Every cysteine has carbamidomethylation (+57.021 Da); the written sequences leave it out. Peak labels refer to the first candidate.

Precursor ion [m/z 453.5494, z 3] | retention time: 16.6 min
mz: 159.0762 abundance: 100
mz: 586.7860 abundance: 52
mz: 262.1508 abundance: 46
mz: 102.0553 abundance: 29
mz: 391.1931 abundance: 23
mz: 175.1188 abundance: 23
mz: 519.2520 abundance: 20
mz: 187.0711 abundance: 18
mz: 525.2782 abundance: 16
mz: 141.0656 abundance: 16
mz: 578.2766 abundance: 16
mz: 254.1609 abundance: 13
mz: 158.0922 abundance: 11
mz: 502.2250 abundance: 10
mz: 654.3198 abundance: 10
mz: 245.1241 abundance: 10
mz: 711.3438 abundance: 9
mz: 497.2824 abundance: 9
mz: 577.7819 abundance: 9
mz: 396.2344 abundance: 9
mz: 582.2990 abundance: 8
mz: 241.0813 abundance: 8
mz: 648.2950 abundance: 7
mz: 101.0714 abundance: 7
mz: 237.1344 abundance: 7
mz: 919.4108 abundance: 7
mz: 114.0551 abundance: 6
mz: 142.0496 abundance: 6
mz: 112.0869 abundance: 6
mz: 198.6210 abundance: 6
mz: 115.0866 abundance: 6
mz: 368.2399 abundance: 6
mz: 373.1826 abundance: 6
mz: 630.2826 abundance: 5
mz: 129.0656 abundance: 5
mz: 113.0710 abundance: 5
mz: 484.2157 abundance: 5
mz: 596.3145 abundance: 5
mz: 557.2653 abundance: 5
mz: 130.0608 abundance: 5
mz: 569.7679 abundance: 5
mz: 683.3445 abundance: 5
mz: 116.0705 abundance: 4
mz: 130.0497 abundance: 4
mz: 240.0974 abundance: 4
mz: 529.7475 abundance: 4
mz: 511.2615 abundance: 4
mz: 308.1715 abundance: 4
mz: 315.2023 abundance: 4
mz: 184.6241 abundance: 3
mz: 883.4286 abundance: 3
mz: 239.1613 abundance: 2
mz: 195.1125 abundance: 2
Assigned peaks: y1+ +R at 175.12; y2+ +S at 262.15; y3+ +E at 391.19; y4+ +Q at 519.25; y5+ +E at 648.30; y8+ +AAE at 919.41; y10++ +PR at 586.79; b2+ +DA at 187.07; b5+ +PRA at 511.26; b6+ +A at 582.30; b7+ +E at 711.34; y1-NH3+ at 158.09; y2-NH3+ at 245.12; y3-H2O+ at 373.18; y4-NH3+ at 502.23; y5-H2O+ at 630.28; y9-NH3++ at 529.75; y10-H2O++ at 577.78; y10-NH3++ at 578.28; a2+ at 159.08; a7+ at 683.34; int. PR at 254.16; int. APRA at 396.23; int. PRAAE at 525.28; int. PRAAEE at 654.32; immonium Q at 101.07; immonium E at 102.06; immonium R-NH3 at 112.09
Top hit: DAPRAAEEQESR 0.99
Elemental formula: C53H87N19O23 | Mass error: +3.1 ppm | Cleavages seen: 9 of 11 | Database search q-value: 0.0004 | Source protein: C4a anaphylatoxin (LOC100059239, A0A9L0R7H5) | Position in protein: 1454-1465 | Species: Equus caballus | Neutral mass: 1357.626 Da

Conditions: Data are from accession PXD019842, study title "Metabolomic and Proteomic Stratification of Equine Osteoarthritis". Organism of origin: Equus caballus. Synovial fluid from horses with varying osteoarthritis severity was analysed by label-free proteomics, both native and after ProteoMiner depletion. The study aims to find protein markers that stratify osteoarthritis severity. Proteolysis: trypsin. What were the spectra measured on? Q Exactive.